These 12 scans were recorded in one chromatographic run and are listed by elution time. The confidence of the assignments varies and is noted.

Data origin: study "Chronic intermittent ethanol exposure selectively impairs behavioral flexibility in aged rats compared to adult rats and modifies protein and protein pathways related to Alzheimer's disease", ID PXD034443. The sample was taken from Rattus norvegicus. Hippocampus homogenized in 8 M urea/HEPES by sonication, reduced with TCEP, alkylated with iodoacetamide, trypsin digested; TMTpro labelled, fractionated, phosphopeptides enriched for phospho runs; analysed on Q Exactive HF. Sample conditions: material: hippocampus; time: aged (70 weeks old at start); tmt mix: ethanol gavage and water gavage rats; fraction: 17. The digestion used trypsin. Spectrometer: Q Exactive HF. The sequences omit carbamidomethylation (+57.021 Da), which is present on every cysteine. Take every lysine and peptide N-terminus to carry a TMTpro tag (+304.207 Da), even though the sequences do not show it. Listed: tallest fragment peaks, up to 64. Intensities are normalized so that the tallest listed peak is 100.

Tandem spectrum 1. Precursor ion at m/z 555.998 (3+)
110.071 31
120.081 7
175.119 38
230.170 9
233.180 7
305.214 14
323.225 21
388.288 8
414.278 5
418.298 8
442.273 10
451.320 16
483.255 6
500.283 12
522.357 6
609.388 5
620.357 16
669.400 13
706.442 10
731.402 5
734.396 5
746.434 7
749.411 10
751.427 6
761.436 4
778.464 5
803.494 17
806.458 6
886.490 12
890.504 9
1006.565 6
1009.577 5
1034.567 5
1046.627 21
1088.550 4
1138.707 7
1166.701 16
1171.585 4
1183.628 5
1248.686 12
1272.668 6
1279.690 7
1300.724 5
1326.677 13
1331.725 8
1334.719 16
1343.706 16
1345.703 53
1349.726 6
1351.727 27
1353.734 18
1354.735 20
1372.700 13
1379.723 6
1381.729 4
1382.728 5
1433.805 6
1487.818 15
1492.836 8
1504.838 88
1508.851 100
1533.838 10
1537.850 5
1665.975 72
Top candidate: LSDNKPLDR, probability 98%
Ion assignments:
175.119 → y(1)
305.214 → tag ion
418.298 → b(1)
483.255 → y(4)-NH3
500.283 → y(4)
620.357 → b(3)
734.396 → b(4)
746.434 → b(8)++
1046.627 → y(6)
1138.707 → a(5)
1166.701 → b(5)
1248.686 → y(8)
1665.975 → prec

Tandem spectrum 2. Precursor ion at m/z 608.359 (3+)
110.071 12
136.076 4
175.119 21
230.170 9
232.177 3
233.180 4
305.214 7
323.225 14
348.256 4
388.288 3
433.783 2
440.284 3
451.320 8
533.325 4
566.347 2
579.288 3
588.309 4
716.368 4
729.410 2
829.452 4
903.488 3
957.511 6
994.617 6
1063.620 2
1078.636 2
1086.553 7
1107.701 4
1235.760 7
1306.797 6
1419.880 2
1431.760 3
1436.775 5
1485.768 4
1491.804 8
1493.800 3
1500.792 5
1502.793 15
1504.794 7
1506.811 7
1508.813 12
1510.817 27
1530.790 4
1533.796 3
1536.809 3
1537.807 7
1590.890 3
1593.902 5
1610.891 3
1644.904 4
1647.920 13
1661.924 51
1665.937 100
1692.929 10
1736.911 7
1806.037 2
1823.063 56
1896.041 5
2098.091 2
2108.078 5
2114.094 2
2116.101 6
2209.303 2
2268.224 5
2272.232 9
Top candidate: KEQLQALNDR, probability 90%
Ion assignments:
175.119 → y(1)
305.214 → tag ion
433.783 → b(2)++
588.309 → y(5)
716.368 → y(6)
829.452 → y(7)
957.511 → y(8)
994.617 → b(3)
1086.553 → y(9)
1107.701 → b(4)
1235.760 → b(5)
1306.797 → b(6)
1419.880 → b(7)
1823.063 → prec

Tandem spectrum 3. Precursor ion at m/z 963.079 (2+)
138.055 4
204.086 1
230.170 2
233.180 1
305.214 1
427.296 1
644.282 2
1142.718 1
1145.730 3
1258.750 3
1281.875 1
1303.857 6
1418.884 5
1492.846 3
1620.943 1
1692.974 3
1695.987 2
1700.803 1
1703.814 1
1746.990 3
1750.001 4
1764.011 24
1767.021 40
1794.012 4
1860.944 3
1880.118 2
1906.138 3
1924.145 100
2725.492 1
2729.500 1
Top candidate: SDDKVVVTK plus a sodium ion in place of a proton (+21.982 Da), site not determined, probability 40%
Ion assignments:
305.214 → tag ion
644.282 → b(3)
1281.875 → y(6)
1418.884 → y(7)

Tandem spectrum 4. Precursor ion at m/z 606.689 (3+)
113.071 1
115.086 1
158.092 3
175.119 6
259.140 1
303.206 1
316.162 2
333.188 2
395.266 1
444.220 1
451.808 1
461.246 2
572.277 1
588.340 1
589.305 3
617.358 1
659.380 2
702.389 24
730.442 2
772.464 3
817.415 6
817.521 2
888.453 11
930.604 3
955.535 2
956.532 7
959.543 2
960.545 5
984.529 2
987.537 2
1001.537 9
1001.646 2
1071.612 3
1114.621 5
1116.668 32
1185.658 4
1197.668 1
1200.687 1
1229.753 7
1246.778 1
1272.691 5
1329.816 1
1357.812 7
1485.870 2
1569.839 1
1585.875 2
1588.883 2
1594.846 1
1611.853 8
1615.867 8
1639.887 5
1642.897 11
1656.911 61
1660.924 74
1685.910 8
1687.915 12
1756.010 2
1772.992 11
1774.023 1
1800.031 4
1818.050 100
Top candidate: GR(me2)SALLADIQQGTR, probability 85%
Ion assignments:
158.092 → y(1)-NH3
175.119 → y(1)
259.140 → y(2)-NH3
316.162 → y(3)-NH3
333.188 → y(3)
444.220 → y(4)-NH3
461.246 → y(4)
572.277 → y(5)-NH3
589.305 → y(5)
702.389 → y(6)
817.415 → y(7)
817.521 → b(5)
888.453 → y(8)
930.604 → b(6)
1001.537 → y(9)
1001.646 → b(7)
1114.621 → y(10)
1116.668 → b(8)
1185.658 → y(11)
1229.753 → b(9)
1272.691 → y(12)
1329.816 → a(10)
1357.812 → b(10)
1485.870 → b(11)
1818.050 → prec

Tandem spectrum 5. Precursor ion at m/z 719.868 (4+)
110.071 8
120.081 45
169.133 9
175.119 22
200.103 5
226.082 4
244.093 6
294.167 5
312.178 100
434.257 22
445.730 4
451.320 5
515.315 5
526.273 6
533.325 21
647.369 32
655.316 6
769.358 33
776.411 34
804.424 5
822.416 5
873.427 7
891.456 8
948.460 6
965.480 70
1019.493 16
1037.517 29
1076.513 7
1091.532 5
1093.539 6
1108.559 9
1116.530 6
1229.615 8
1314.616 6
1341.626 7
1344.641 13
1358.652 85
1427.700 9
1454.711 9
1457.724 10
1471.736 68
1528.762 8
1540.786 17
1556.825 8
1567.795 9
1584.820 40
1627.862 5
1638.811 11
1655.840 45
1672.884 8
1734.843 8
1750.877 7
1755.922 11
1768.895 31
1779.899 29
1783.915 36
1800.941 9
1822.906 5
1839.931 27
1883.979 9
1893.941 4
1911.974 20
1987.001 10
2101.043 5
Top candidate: EVNENFAIDLIAQQPVNEVDHR, carrying a sodium ion in place of a proton (+21.982 Da) at an undetermined site, probability 90%
Ion assignments:
110.071 → imm. H
120.081 → imm. F
175.119 → y(1)
200.103 → internal AQ
226.082 → internal NE-H2O
244.093 → internal NE
294.167 → y(2)-H2O
312.178 → y(2)
434.257 → b(1)
515.315 → b(2)-H2O
526.273 → y(4)
533.325 → b(2)
647.369 → b(3)
655.316 → y(5)
769.358 → y(6)
776.411 → b(4)
873.427 → b(5)-NH3
948.460 → y(8)-NH3
965.480 → y(8)
1037.517 → b(6)
1076.513 → y(9)-NH3
1091.532 → b(7)-NH3
1093.539 → y(9)
1108.559 → b(7)
1341.626 → b(9)-NH3
1358.652 → b(9)
1454.711 → b(10)-NH3
1471.736 → b(10)
1556.825 → a(11)
1567.795 → b(11)-NH3
1584.820 → b(11)
1750.877 → y(15)-H2O
1755.922 → a(13)
1768.895 → y(15)
1783.915 → b(13)
1822.906 → y(16)-NH3
1839.931 → y(16)
1883.979 → a(14)
1911.974 → b(14)
1987.001 → y(17)
2101.043 → y(18)

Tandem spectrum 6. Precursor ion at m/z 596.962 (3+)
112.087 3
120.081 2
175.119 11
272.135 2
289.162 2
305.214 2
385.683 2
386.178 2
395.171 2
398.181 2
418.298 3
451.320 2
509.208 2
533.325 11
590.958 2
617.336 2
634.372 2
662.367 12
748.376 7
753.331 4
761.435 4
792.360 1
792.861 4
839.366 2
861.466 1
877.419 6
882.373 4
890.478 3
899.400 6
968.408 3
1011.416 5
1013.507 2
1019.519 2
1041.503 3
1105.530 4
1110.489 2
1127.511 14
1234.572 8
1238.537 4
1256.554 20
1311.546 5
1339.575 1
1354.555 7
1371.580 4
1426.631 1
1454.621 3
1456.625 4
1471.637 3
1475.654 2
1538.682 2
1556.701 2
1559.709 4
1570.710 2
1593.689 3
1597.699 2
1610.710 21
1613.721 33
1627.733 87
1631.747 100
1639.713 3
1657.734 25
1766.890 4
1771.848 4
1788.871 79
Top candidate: IDEVEEMLTNNR, carrying a sodium ion in place of a proton (+21.982 Da) at an undetermined site, probability 90%
Ion assignments:
112.087 → imm. R-NH3
175.119 → y(1)
272.135 → y(2)-NH3
289.162 → y(2)
305.214 → tag ion
386.178 → y(3)-NH3
418.298 → b(1)
533.325 → b(2)
590.958 → prec-H2O+++
617.336 → y(5)
634.372 → a(3)
662.367 → b(3)
748.376 → y(6)
761.435 → b(4)
882.373 → y(7)-NH3
890.478 → b(5)
899.400 → y(7)
1011.416 → y(8)-NH3
1013.507 → a(6)
1041.503 → b(6)
1110.489 → y(9)-NH3
1127.511 → y(9)
1238.537 → y(10)-H2O
1256.554 → y(10)
1354.555 → y(11)-NH3
1371.580 → y(11)
1788.871 → prec

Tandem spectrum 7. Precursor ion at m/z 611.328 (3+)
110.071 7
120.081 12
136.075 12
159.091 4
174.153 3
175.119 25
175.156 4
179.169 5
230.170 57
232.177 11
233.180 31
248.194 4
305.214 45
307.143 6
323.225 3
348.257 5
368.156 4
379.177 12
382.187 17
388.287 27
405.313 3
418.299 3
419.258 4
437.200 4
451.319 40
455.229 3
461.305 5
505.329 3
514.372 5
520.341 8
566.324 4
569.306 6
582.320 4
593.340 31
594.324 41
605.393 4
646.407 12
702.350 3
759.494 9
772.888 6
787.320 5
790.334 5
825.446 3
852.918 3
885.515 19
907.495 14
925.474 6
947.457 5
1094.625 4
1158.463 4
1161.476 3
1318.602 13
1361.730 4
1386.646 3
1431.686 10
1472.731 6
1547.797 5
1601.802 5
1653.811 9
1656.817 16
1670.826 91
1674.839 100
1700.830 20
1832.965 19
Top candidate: NFMLDANGELLIR + a sodium ion in place of a proton (+21.982 Da) (site open), probability 40%
Ion assignments:
120.081 → imm. F
175.119 → y(1)
305.214 → tag ion
419.258 → b(1)
514.372 → y(4)
566.324 → b(2)
885.515 → y(8)
947.457 → b(5)
1318.602 → b(9)
1431.686 → b(10)

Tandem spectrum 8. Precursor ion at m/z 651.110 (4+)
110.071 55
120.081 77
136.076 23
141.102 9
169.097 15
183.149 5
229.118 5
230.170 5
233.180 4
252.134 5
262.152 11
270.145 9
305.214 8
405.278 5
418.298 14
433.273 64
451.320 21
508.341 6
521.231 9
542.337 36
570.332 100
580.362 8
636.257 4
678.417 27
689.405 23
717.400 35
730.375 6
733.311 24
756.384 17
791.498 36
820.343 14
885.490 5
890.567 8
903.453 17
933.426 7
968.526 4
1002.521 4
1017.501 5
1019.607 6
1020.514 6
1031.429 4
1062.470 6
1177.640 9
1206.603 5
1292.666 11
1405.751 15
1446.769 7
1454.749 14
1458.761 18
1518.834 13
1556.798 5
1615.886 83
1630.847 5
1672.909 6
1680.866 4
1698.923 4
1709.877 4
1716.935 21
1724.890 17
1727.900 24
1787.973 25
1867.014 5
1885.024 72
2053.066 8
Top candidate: QHFPATPLLDYALEVEK and a sodium ion in place of a proton (+21.982 Da), position not fixed by the fragments, probability 90%
Ion assignments:
110.071 → imm. H
120.081 → imm. F
136.076 → imm. Y
141.102 → internal PA-CO
169.097 → internal PA
229.118 → internal EV
252.134 → internal PAT-H2O
270.145 → internal PAT
305.214 → tag ion
405.278 → a(1)
433.273 → b(1)
451.320 → y(1)
542.337 → a(2)
570.332 → b(2)
580.362 → y(2)
689.405 → a(3)
717.400 → b(3)
885.490 → b(5)
968.526 → b(6)-H2O
1002.521 → b(15)-H2O++
1292.666 → y(8)
1405.751 → y(9)
1446.769 → b(10)
1518.834 → y(10)
1615.886 → y(11)
1680.866 → b(12)
1698.923 → y(12)-H2O
1716.935 → y(12)
1787.973 → y(13)
1867.014 → y(14)-H2O
1885.024 → y(14)

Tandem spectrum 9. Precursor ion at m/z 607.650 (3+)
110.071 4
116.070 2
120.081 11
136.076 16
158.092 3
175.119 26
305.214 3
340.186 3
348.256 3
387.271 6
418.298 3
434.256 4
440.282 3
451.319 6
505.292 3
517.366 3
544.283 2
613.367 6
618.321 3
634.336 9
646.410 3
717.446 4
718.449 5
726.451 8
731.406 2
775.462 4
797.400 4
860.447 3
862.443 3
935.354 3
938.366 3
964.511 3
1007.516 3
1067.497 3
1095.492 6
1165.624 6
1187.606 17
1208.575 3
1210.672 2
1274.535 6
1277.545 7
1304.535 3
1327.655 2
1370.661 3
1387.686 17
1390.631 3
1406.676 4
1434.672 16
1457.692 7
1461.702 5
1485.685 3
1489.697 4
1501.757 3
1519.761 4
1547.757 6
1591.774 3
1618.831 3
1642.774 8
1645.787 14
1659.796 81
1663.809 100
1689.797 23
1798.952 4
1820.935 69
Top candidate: EAEYFELPELVR with a sodium ion in place of a proton (+21.982 Da) (unlocalised), probability 90%
Ion assignments:
120.081 → imm. F
136.076 → imm. Y
158.092 → y(1)-NH3
175.119 → y(1)
305.214 → tag ion
340.186 → internal LPE
387.271 → y(3)
434.256 → b(1)
505.292 → b(2)
613.367 → y(5)
634.336 → b(3)
726.451 → y(6)
797.400 → b(4)
860.447 → y(7)-NH3
1007.516 → y(8)-NH3
1067.497 → a(6)
1095.492 → b(6)
1187.606 → y(9)
1208.575 → b(7)
1370.661 → y(11)-NH3
1387.686 → y(11)
1406.676 → a(9)
1434.672 → b(9)
1519.761 → a(10)
1547.757 → b(10)
1820.935 → prec

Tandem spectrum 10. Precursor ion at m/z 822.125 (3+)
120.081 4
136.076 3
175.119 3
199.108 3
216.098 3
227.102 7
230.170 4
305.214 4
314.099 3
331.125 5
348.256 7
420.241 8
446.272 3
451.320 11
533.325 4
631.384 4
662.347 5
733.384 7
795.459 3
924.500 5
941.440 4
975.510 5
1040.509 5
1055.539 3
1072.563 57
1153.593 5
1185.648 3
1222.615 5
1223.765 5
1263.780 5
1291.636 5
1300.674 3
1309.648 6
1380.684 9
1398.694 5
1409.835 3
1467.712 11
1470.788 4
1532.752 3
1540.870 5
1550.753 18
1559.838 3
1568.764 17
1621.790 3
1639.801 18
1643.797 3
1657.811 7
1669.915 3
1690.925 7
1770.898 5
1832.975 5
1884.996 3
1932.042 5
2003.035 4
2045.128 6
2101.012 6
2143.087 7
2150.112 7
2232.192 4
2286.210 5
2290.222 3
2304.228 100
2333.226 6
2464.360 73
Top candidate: DIVYEMGELGVLGPTIK with a sodium ion in place of a proton (+21.982 Da) (unlocalised), probability 40%
Ion assignments:
136.076 → imm. Y
305.214 → tag ion
420.241 → b(1)
451.320 → y(1)
533.325 → b(2)
795.459 → b(4)
924.500 → b(5)
1055.539 → b(6)
1409.835 → y(11)
1532.752 → b(11)
1540.870 → y(12)
1669.915 → y(13)
1832.975 → y(14)
1932.042 → y(15)
2045.128 → y(16)
2464.360 → prec

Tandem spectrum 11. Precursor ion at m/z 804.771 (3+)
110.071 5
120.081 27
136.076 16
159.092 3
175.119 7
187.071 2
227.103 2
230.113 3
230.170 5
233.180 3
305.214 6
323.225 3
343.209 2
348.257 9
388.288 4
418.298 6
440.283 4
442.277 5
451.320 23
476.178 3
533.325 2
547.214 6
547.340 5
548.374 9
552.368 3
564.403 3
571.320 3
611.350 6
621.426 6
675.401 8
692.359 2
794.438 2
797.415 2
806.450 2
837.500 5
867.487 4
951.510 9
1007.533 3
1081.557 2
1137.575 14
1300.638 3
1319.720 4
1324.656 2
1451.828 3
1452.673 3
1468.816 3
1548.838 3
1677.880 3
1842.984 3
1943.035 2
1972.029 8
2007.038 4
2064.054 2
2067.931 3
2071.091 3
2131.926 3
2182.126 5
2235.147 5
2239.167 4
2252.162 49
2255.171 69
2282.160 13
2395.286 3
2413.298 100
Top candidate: TSLILSLVGEEFPEEVPAR with a sodium ion in place of a proton (+21.982 Da); the site is not settled, probability 40%
Ion assignments:
120.081 → imm. F
175.119 → y(1)
305.214 → tag ion
343.209 → y(3)
442.277 → y(4)
571.320 → y(5)
797.415 → y(7)
951.510 → y(17)-H2O++
1468.816 → b(11)
2007.038 → y(18)

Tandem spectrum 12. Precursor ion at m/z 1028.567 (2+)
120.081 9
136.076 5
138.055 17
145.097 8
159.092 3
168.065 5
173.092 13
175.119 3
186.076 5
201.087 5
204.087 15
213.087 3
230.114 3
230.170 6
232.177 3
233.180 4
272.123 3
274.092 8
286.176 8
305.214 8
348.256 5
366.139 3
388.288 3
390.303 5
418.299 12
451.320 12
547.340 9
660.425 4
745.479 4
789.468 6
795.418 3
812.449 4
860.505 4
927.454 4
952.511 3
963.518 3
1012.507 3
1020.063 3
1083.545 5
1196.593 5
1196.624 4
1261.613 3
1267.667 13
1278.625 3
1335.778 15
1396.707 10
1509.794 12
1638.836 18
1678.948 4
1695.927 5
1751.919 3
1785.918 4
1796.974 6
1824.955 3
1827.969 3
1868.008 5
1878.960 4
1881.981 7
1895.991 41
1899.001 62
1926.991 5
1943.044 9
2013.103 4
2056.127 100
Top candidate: no reliable match